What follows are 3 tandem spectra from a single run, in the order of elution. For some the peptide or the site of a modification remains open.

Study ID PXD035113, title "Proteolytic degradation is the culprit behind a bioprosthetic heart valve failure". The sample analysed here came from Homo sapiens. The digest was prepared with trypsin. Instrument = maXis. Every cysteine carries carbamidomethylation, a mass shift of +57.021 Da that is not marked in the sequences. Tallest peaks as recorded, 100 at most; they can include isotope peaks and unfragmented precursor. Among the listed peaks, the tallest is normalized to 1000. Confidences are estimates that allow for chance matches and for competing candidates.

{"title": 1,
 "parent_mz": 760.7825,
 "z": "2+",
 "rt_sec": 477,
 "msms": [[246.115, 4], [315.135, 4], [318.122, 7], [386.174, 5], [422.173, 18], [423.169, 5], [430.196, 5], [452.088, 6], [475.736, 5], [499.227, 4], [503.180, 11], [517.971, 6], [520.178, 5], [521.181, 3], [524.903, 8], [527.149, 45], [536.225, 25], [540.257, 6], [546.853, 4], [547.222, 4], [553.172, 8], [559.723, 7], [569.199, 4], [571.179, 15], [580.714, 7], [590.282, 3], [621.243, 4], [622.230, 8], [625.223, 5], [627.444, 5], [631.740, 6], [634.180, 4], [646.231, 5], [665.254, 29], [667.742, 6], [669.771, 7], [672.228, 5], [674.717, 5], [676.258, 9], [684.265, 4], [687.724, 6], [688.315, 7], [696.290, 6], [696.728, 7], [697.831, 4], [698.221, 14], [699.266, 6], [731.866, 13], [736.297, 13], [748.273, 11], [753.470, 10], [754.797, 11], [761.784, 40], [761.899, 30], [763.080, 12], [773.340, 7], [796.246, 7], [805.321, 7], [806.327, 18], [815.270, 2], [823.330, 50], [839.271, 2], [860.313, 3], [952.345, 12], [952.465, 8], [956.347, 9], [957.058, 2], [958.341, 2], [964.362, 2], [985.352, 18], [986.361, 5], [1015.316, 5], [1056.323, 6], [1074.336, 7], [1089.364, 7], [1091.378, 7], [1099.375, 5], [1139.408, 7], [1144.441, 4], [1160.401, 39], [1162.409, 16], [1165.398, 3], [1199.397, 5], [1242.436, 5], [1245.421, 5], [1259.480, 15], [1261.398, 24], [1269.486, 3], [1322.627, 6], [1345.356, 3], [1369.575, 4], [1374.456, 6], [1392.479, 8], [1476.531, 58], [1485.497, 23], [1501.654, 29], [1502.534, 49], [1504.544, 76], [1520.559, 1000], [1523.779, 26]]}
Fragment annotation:
m/z 422.173: y3 +CDK
m/z 665.254: y5 +EN
m/z 736.297: y6 +A
m/z 823.330: y7 +S
m/z 1089.364: y9 +DE[Cation:Na]
m/z 1160.401: y10 +A
m/z 580.714: y10(2+)
m/z 1259.480: y11 +V
m/z 547.222: b5
m/z 985.352: b9
m/z 1099.375: b10 +N
m/z 1374.456: b12 +CD
m/z 805.321: y7-H2O
m/z 956.347: y8-H2O
m/z 1242.436: y11-NH3
m/z 621.243: y11-H2O(2+)
m/z 1520.559: precursor
m/z 986.361: b9 iso1
Leading candidate: TCVADESAENCDK with a sodium ion in place of a proton (+21.982 Da) (unlocalised) (0.40)

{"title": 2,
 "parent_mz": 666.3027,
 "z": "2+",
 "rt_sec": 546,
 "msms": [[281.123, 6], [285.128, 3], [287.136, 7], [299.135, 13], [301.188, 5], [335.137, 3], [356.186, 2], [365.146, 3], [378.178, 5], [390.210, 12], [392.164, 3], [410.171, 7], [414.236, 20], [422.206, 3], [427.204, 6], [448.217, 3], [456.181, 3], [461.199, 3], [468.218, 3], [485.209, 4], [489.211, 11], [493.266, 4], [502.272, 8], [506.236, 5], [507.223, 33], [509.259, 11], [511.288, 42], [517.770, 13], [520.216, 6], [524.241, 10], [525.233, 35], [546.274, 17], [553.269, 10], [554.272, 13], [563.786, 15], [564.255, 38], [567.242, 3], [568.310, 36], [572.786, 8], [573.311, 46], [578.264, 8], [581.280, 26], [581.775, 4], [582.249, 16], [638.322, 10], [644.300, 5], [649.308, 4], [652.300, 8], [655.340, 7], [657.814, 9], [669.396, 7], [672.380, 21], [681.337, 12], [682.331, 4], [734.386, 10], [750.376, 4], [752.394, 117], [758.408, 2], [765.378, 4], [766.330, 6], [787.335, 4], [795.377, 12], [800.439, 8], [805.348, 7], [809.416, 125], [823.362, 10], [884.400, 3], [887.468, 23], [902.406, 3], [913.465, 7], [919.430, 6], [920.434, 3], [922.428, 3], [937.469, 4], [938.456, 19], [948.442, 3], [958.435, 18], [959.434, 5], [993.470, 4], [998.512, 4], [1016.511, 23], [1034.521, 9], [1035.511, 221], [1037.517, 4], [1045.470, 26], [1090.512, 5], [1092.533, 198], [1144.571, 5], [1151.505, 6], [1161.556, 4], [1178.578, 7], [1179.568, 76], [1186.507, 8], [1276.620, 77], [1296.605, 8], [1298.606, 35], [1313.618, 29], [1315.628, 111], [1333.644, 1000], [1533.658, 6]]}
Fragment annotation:
m/z 390.210: y3 +SQR
m/z 553.269: y4 +Y
m/z 681.337: y5 +Q
m/z 795.377: y6 +N
m/z 958.435: y7 +Y
m/z 1045.470: y8 +S
m/z 287.136: b3 +TGQ
m/z 578.264: y9-H2O(2+)
m/z 959.434: y7 iso1
Leading candidate: TGQSYNQYSQR (0.90)
PTMs: none
Monoisotopic mass: 1330.5902 Da
Backbone bonds with an ion: 6 of 10
Organism: Homo sapiens
Cleavage: one end was not made by the enzyme

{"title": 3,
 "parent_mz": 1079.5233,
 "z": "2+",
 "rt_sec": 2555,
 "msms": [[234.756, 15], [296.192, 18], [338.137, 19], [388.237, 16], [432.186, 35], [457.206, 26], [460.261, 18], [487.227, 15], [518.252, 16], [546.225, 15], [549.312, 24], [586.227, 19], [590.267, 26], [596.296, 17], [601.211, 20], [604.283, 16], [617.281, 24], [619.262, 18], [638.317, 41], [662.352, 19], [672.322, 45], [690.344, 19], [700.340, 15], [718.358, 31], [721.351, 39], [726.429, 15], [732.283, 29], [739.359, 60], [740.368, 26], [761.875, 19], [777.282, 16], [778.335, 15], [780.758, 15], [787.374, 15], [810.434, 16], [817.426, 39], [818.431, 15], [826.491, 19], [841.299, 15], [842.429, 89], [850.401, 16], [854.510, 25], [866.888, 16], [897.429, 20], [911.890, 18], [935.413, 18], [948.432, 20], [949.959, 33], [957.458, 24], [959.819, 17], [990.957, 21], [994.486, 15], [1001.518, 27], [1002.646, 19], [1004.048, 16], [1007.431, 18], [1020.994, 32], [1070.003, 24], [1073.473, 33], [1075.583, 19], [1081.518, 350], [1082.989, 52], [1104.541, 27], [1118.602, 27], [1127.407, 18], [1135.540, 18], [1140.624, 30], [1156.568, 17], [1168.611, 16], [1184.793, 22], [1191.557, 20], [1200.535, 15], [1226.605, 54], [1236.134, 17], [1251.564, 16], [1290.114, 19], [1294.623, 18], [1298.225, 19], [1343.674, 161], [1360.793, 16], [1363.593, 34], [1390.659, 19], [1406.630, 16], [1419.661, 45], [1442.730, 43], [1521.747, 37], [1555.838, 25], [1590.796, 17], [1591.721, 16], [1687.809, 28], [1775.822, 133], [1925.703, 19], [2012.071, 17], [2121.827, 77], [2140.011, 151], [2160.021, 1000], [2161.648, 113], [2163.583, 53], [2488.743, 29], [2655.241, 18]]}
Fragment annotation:
m/z 638.317: y6
m/z 739.359: y7 +T
m/z 672.322: b7
m/z 842.429: b9 +GI
m/z 957.458: b10 +D
m/z 1104.541: b11 +F
m/z 1191.557: b12 +S
m/z 1419.661: b14 +DI
m/z 721.351: y7-H2O
m/z 1687.809: b17-H2O
m/z 1775.822: b18-NH3
m/z 740.368: y7 iso1
Leading candidate: TGLDSPTGIDFSDITANSFTV (0.90)
PTMs: none
Monoisotopic mass: 2157.0114 Da
Backbone bonds with an ion: 7 of 20
Organism: Homo sapiens
Cleavage: one end was not made by the enzyme